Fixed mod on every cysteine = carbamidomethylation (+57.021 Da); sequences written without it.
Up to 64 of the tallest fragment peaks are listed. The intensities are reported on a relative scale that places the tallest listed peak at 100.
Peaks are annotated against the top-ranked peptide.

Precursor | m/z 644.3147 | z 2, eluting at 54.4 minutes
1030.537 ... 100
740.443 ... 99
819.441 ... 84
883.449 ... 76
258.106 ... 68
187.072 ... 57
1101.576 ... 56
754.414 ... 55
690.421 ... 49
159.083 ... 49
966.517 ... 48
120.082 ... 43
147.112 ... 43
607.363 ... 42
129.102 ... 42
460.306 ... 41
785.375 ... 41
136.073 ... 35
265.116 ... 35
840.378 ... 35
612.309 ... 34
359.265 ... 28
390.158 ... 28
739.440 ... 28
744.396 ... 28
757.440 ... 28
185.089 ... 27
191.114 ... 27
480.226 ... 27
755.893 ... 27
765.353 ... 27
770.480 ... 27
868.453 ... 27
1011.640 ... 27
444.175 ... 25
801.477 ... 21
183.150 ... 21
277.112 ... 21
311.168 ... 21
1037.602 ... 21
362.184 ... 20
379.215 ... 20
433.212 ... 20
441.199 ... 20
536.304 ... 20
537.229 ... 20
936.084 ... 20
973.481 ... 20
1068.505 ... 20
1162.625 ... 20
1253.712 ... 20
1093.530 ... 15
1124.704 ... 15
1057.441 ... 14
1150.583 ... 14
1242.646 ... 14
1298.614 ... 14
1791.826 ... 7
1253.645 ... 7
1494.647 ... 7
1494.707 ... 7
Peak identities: 120.08 -> immonium F, 129.10 -> y1-18, 147.11 -> y1, 187.07 -> b2, 258.11 -> b3, 359.27 -> y3, 460.31 -> y4, 754.41 -> y6, 883.45 -> y7, 1030.54 -> y8, 1101.58 -> y9
Top candidate: GEAFEM(ox)FTVIK - near certain, 99%
Modifications: oxidation on M6
Chemical formula: C59H90N12O18S
Calculated mass: 1286.6217 Da
Mass error: -5.3 ppm
Share of listed intensity explained: 31%
Bond coverage: 7 of 10
From protein: Uncharacterized protein lgals4 isoform X3 (lgals4, A0A9R0BDJ3)

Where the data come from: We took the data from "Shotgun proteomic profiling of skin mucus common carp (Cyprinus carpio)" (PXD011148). organism=Cyprinus carpio. The study examines how common carp skin mucus proteins change after exposure to the ciliate parasite Ichthyophthirius multifiliis. Fish were exposed by cohabitation with naturally infected gourami, and their skin mucus was sampled at 1 and 9 days post-exposure, alongside non-exposed controls (3 fish per group). Recorded for this sample: material: skin mucus; treatment: Ichthyophthirius multifiliis exposure by cohabitation; time: 9 days post-exposure; group: exposed 9 days. The protease used was trypsin. Acquisition instrument: TripleTOF 5600.